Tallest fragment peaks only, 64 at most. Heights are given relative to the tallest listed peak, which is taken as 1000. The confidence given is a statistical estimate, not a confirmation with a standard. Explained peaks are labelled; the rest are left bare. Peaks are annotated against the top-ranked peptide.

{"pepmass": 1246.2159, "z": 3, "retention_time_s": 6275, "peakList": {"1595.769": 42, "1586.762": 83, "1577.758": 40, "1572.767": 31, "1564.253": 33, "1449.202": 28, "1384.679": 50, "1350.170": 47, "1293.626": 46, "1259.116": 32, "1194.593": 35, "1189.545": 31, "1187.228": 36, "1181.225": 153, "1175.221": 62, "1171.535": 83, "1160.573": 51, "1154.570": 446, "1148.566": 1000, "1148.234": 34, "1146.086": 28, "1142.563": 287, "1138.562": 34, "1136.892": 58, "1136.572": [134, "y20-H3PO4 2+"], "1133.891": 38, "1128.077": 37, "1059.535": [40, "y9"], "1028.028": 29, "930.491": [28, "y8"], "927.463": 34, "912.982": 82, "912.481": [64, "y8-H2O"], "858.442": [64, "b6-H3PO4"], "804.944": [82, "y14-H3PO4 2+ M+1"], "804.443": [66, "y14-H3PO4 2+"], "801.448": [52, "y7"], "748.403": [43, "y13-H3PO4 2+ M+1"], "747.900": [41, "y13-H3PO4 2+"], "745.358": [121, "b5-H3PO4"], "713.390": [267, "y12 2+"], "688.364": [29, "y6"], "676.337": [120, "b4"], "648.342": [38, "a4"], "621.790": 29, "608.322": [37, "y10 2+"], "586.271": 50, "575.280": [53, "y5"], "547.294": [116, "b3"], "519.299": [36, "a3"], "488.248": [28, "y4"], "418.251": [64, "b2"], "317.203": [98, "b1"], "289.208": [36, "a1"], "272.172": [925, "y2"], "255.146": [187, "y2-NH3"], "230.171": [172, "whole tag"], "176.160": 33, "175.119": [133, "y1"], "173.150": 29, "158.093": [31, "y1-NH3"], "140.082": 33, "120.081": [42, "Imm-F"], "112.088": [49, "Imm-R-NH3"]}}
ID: [+229.1629]-STEES[+79.9663]LS[+79.9663]EDAFTESELS[+79.9663]PIREELLSSEPR, probability 0.40; or [+229.1629]-STEES[+79.9663]LSEDAFT[+79.9663]ESELS[+79.9663]PIREELLSSEPR, probability 0.35; or [+229.1629]-STEES[+79.9663]LSEDAFTES[+79.9663]ELS[+79.9663]PIREELLSSEPR, probability 0.10; or [+229.1629]-STEESLS[+79.9663]EDAFT[+79.9663]ESELS[+79.9663]PIREELLSSEPR, probability 0.10
Protein: Oxidation resistance protein 1 (Oxr1, Q4KMM3)
Protein's organism: Mus musculus
Observed mass: 3735.626 Da

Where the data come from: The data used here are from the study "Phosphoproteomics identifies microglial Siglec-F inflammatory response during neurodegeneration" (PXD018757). The sample was taken from Mus musculus. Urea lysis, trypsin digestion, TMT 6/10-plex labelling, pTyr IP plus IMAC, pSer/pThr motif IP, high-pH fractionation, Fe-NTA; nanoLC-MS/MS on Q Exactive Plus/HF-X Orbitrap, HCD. Sample conditions: method: TMT labelled, phosphopeptide enrichment, LC-MS/MS. Enzyme: trypsin. Fragmentation type: HCD.